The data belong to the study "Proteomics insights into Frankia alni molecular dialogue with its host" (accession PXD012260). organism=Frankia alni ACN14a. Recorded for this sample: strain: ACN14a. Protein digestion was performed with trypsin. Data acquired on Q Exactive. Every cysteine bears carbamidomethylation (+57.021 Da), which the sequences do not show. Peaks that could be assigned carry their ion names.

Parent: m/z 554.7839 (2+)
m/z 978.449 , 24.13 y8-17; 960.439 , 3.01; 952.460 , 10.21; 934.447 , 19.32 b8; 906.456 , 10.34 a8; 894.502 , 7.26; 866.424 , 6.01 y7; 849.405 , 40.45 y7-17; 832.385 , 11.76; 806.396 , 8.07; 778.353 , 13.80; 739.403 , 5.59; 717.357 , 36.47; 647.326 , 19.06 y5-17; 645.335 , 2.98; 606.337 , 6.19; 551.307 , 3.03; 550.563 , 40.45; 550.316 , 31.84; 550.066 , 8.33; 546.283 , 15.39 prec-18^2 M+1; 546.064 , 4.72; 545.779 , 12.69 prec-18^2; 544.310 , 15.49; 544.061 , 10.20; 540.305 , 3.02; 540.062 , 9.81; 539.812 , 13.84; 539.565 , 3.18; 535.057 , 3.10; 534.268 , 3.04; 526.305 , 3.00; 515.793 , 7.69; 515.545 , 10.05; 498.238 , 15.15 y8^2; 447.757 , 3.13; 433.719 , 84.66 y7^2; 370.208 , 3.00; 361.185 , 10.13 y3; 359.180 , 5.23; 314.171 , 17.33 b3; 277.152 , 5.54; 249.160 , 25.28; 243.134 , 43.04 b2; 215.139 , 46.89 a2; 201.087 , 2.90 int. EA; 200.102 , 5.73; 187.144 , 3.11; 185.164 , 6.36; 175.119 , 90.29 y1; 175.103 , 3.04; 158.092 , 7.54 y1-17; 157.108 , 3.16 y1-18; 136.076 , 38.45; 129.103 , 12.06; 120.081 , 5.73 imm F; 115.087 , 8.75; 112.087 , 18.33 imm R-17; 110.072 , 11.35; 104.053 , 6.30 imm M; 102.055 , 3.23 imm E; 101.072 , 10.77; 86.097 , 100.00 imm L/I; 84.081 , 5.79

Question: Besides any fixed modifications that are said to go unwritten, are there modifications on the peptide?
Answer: No.

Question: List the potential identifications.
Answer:
- IEAMFRGER, firm

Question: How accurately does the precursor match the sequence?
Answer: Error in ppm: +3.4 (calculated m/z 554.7820).

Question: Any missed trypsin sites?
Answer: It contains 1, located after R6.

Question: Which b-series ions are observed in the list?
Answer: b2, b3 and b8.